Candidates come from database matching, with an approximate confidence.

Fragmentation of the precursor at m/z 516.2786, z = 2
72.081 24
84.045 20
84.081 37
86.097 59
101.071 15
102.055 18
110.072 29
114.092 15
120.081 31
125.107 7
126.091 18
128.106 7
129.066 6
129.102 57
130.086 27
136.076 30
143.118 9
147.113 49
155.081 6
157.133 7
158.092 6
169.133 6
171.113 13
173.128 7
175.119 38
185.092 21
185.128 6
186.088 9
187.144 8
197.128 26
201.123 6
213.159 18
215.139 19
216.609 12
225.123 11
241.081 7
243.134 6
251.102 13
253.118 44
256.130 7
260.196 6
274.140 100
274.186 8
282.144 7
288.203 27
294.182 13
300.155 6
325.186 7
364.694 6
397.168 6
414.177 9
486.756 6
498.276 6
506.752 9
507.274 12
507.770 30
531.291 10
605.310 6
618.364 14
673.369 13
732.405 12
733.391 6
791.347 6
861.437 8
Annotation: imm V = 72.081, imm E-H2O = 84.045, imm K-NH3 = 84.081, imm Q = 101.071, imm E = 102.055, imm F = 120.081, y1-H2O = 129.102, y1-NH3 = 130.086, a1 = 143.118, y1 = 147.113, b1 = 171.113, b4^2 = 256.130, b2-H2O = 282.144, y2 = 294.182, b2 = 300.155, internal-PVQ = 325.186, b3-NH3 = 397.168, p-H2O^2 = 507.274, p-NH3^2 = 507.770, y5 = 618.364, y6 = 732.405
Candidate sequences:
  [Acetyl]-KENPVQFK (prob. 90%)
Modified residues: acetylation on the N-terminus | Calculated mass: 1030.5447 Da | Matched intensity: 38% | Bond coverage: 6 of 7 | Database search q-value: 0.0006 | Source protein: Ezrin (Ezr, P26040) | Position in protein: 72-79 | Order not fixed by the main ion series: V5-Q6

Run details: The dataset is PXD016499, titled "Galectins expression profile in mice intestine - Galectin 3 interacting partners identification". Species: Mus musculus. The peptides result from digestion with trypsin. The fragments were produced by HCD.